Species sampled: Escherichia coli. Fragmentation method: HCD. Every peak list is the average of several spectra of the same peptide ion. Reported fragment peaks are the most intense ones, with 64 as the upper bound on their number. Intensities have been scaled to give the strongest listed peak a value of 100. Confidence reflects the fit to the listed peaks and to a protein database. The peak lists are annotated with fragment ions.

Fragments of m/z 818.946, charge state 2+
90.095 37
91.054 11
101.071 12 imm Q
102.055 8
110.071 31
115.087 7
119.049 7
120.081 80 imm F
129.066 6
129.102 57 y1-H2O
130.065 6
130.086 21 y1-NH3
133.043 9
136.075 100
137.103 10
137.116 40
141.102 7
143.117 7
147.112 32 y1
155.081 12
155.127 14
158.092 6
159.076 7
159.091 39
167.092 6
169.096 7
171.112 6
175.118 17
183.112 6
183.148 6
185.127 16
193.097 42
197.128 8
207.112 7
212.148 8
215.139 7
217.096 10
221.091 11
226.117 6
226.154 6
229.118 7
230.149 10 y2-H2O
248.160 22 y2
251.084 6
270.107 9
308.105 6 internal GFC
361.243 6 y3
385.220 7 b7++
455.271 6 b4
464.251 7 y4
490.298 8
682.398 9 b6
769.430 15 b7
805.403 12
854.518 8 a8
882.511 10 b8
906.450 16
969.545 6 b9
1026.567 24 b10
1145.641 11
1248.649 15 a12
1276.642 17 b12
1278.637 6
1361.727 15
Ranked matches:
- RAVQLNSLSGFCLTK, probability 99%
Mods: none; Chemical formula: C71H121N21O21S; Monoisotopic mass: 1635.8767 Da; Share of listed intensity explained: 37%; Protein's organism: Escherichia coli